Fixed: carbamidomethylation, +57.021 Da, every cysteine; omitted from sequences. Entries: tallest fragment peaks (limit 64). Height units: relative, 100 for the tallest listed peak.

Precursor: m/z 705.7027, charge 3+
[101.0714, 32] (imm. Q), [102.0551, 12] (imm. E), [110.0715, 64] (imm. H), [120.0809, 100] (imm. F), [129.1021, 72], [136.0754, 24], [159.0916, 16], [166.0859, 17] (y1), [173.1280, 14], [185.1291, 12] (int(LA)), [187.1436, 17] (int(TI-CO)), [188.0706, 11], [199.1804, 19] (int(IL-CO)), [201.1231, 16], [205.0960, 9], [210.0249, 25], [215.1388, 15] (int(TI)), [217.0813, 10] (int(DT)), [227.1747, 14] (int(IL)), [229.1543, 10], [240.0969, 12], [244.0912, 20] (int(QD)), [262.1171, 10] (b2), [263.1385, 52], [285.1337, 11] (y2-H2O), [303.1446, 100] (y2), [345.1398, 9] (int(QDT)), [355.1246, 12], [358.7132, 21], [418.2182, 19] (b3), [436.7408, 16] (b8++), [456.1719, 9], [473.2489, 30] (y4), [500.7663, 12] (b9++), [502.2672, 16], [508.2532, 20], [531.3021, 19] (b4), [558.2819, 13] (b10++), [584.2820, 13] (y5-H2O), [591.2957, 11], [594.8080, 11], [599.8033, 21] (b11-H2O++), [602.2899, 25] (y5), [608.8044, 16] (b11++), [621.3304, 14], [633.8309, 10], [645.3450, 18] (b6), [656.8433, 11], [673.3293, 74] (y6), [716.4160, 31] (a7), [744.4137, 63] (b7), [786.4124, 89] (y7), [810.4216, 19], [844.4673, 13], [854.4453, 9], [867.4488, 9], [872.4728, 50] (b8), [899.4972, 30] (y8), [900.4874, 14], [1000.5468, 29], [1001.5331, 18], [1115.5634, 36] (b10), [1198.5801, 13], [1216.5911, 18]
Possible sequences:
  FNRIGGVQQDTILAEGLHF (firm, 99%)
Modified residues: none
Calculated monoisotopic mass: 2114.0909 Da
Matched intensity: 66%
Bonds covered: 15 of 18
From protein: Prohibitin-2 (PHB2, Q99623)

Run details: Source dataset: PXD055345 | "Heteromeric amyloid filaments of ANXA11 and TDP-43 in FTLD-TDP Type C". Sampled organism(s): Homo sapiens. The proteins were cleaved with chymotrypsin. MS2 spectra: HCD, acquired on Q Exactive Plus.